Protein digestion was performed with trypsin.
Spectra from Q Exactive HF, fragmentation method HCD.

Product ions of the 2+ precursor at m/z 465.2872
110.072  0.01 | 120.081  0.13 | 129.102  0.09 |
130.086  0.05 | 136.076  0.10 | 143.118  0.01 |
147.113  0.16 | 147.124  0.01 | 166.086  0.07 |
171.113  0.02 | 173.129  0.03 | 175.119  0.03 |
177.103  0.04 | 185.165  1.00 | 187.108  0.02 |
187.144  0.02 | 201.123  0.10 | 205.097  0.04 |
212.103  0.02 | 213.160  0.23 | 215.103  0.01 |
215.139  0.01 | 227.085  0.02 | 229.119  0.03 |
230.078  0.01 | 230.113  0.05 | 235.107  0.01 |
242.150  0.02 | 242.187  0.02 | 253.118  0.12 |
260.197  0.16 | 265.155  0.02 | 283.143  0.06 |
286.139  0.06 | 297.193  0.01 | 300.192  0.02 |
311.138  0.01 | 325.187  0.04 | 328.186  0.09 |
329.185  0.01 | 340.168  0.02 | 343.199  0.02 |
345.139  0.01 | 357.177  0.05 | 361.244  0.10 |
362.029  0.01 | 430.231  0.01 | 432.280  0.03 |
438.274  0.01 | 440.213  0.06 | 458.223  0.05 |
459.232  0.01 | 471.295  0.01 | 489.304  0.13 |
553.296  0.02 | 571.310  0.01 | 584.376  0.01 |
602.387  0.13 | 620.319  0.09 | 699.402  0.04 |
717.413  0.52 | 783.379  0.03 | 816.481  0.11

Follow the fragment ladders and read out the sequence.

In neutral form, the 2+ precursor at m/z 465.2872 has a mass of 928.560 Da.

y ladder, starting at 19.018 for water plus a proton, read from the C-terminus:
y1 147.113: +128.095 = K
y2 260.197: +113.084 = L/I
y3 361.244: +101.047 = T
y4 432.280: +71.036 = A
y5 489.304: +57.024 = G
y6 602.387: +113.083 = L/I
y7 717.413: +115.026 = D
y8 816.481: +99.068 = V
Step from the last y ion to MH+: 113.09 = L/I

b series, read from the N-terminus, beginning at a proton (1.007):
b2 213.160: +212.153 = a gap consistent with L/I + V
b3 328.186: +115.026 = D

This spectrum was matched to LVDIGATLK, which has a computed mass of 928.559 Da. The masses do not tell L from I, so that choice is not read from the ladders.

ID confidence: 0.99
Fragment matches:
* 129.10 = y1-H2O
* 130.09 = y1-NH3
* 143.12 = internal IG-CO
* 147.11 = y1
* 171.11 = internal IG
* 185.17 = a2
* 187.11 = internal VD-CO
* 187.14 = internal TL-CO
* 201.12 = internal DI-CO
* 212.10 = internal GAT-H2O
* 213.16 = b2
* 215.10 = internal VD
* 215.14 = internal TL
* 229.12 = internal DI
* 230.11 = internal GAT
* 242.15 = internal IGA
* 242.19 = y2-H2O
* 260.20 = y2
* 286.14 = internal DIG
* 300.19 = a3
* 328.19 = b3
* 343.20 = internal IGAT
* 357.18 = internal DIGA
* 361.24 = y3
* 432.28 = y4
* 471.30 = y5-H2O
* 489.30 = y5
* 584.38 = y6-H2O
* 602.39 = y6
* 699.40 = y7-H2O
* 717.41 = y7
* 816.48 = y8